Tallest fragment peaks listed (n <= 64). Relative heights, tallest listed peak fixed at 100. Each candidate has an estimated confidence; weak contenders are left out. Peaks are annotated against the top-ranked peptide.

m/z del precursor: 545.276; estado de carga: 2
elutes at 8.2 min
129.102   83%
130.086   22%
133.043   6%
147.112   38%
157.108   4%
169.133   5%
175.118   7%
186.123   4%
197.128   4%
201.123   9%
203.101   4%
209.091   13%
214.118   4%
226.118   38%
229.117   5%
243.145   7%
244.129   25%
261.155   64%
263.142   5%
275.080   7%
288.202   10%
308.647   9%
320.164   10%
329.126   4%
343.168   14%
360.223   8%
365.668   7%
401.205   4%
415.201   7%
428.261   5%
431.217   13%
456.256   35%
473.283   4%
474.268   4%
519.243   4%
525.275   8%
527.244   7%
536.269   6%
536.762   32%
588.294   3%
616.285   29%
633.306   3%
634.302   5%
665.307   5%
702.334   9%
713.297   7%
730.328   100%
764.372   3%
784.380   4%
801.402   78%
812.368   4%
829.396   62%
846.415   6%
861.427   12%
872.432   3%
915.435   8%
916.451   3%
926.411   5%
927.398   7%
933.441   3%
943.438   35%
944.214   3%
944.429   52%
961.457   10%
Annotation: y1 +K 147.112; y2 +N 261.155; y3 +V 360.223; y4 +N 474.268; y5 +C(+57.02) 634.302; y8 +GEI 933.441; b3 +RGE 343.168; b4 +I 456.256; b5 +C(+57.02) 616.285; b5^2+ 308.647; b6 +N 730.328; b6^2+ 365.668; b7 +V 829.396; b7^2+ 415.201; b8 +N 943.438; y1-H2O 129.102; y1-NH3 130.086; y2-H2O 243.145; y2-NH3 244.129; y8-H2O 915.435; b6-NH3 713.297; b7-NH3 812.368; b8-NH3 926.411; a4 428.261; a5 588.294; a6 702.334; a7 801.402; precursor-H2O^2+ 536.269; precursor-NH3^2+ 536.762; internal NV-CO 186.123; internal NV 214.118; internal C(+57.02)N 275.080; immonium C(cam) 133.043
ID: RGEIC(+57.02)NVNK
Probability: 99%
Lower-ranked matches: -
Matched intensity: 73%; Cleavages seen: 7 of 8; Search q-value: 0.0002

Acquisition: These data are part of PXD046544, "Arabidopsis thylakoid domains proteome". Sample: Arabidopsis thaliana. Recorded for this sample: strain: Col-0; genotype: wild type; material: thylakoid stroma lamellae fraction. The protease used was trypsin. Instrument: Q Exactive (fragmentation by HCD).